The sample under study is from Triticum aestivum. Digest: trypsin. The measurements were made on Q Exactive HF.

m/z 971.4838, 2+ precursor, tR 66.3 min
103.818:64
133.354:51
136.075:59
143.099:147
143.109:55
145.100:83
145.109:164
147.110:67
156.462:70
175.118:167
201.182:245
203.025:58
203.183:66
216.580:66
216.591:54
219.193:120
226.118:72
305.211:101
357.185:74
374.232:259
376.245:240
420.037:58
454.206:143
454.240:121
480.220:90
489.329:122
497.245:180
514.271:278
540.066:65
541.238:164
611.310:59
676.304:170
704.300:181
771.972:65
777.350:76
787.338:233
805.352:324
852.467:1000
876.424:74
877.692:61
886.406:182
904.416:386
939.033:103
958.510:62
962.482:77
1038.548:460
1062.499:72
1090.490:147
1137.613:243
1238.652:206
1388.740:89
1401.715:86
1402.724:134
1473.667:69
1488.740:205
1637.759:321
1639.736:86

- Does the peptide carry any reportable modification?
  Yes, it is modified: an iTRAQ 8-plex tag on the N-terminus and methylthio (MMTS) blocking on C1.

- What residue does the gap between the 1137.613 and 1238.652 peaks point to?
  Taking the difference yields 101.039, in agreement with threonine (T), residue mass 101.048.

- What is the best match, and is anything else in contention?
  1) (itraq8)-C(mmts)SYTVWPGALPGGGAR [99%]

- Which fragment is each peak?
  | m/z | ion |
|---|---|
| 175.118 | y1+ |
| 514.271 | y6+ |
| 852.467 | y10+ |
| 1038.548 | y11+ |
| 1137.613 | y12+ |
| 1238.652 | y13+ |
| 1401.715 | y14+ |
| 1488.740 | y15+ |
| 454.206 | b1+ |
| 541.238 | b2+ |
| 704.300 | b3+ |
| 805.352 | b4+ |
| 904.416 | b5+ |
| 1090.490 | b6+ |
| 497.245 | y6-NH3+ |
| 611.310 | y13-NH3++ |
| 787.338 | b4-H2O+ |
| 886.406 | b5-H2O+ |
| 676.304 | a3+ |
| 777.350 | a4+ |
| 876.424 | a5+ |
| 1062.499 | a6+ |
| 962.482 | p-H2O++ |
| 226.118 | int. PGA |
| 136.075 | Y immonium |
| 305.211 | whole tag |
| 1402.724 | y14+ iso1 |

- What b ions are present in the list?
  b1, b2, b3, b4, b5 and b6.

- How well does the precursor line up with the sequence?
  The expected m/z is 971.4845, making the error -0.7 ppm.

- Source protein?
  Thaumatin-like protein (A0A3B6LFD2), residues 106 to 121; the same sequence is also encoded elsewhere (other genes: 1).

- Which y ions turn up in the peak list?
  y1, y6, y10, y11, y12, y13, y14 and y15.